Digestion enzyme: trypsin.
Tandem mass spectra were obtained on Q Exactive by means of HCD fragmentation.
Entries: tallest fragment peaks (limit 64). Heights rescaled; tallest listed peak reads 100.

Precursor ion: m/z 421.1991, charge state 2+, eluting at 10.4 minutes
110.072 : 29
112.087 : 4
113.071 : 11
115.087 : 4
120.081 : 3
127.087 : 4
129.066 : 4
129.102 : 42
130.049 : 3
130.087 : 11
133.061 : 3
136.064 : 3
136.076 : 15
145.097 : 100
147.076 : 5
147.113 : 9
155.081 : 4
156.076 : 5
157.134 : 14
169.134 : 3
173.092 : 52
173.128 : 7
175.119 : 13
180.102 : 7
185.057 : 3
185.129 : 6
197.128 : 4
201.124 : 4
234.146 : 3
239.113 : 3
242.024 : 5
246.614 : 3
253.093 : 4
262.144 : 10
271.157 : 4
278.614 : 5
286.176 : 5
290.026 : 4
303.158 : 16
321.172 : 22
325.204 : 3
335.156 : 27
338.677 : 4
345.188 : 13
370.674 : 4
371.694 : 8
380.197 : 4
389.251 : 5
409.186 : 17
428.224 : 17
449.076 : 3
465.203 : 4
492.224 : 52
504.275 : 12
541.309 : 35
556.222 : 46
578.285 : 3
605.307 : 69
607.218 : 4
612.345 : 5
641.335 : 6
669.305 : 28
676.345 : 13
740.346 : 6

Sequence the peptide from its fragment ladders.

Given a precursor m/z of 421.1991 and a charge of 2+, the neutral mass equals 840.384 Da.

y ions, from the C-terminus, starting at water plus a proton (19.018):
y1 175.119: +156.101 = R
y3 409.186: +234.067 = perhaps C + M, or M(+15.99) + S (order unknown)
y4 556.222: +147.036 = M(+15.99)
y5 669.305: +113.083 = L/I
y6 740.346: +71.041 = A
The whole peptide (MH+) lies 101.04 above the last y ion, matching T

b ions read from the N-terminal end; the starting point is a proton (1.007):
b2 173.092: +172.085 = perhaps A + T (order unknown)
b3 286.176: +113.084 = L/I

Partial sequence: TALM[Oxidation]<gap 234.067>R. L stands for leucine or isoleucine, which have the same mass.

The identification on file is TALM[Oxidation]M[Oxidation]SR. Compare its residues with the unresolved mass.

234.067 = M[Oxidation]S (calculated 234.067)
Calculated mass 840.383 Da; observed 840.384 Da.

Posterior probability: 0.99
Marked peaks:
112.087 → imm. R-NH3
145.097 → a2
155.081 → b2-H2O
173.092 → b2
175.119 → y1
246.614 → y4-CH4SO++
278.614 → y4++
286.176 → b3
303.158 → y5-CH4SO++
335.156 → y5++
338.677 → y6-CH4SO++
345.188 → y3-CH4SO
370.674 → y6++
409.186 → y3
492.224 → y4-CH4SO
556.222 → y4
605.307 → y5-CH4SO
669.305 → y5
676.345 → y6-CH4SO
740.346 → y6